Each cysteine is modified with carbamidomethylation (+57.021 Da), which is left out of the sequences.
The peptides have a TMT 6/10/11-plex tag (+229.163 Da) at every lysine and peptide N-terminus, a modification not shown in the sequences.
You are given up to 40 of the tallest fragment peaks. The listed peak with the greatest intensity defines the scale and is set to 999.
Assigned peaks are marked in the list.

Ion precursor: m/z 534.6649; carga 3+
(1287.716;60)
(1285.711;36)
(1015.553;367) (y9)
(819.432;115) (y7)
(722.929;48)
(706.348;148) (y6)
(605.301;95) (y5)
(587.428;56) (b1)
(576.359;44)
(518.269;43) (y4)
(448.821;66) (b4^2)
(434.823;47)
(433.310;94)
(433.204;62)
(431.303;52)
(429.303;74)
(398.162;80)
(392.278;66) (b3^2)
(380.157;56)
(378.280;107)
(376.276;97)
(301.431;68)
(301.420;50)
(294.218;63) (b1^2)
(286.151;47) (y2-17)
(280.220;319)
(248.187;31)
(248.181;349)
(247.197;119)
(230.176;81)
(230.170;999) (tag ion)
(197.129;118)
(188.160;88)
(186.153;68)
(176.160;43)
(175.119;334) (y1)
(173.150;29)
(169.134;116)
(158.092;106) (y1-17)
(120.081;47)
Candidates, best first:
* KPVLTSSQQR 0.99
Monoisotopic mass: 1600.9666 Da | Precursor error: +3.9 ppm | Share of listed intensity explained: 51% | Protein match: BTB/POZ domain-containing protein 8 (Btbd8, D3YUB6) | Organism: Mus musculus | Neutral mass: 1600.973 Da

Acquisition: Taxon: Mus musculus. The sample: run type: fraction series; material: hippocampus; time: 12 months of age; extract: RIPA-insoluble fraction (8 M urea, 2% SDS); tmt mix: wild type and N40K transgenic; fraction: 28. Proteins were digested with trypsin. Recorded with HCD fragmentation (instrument: Q Exactive HF).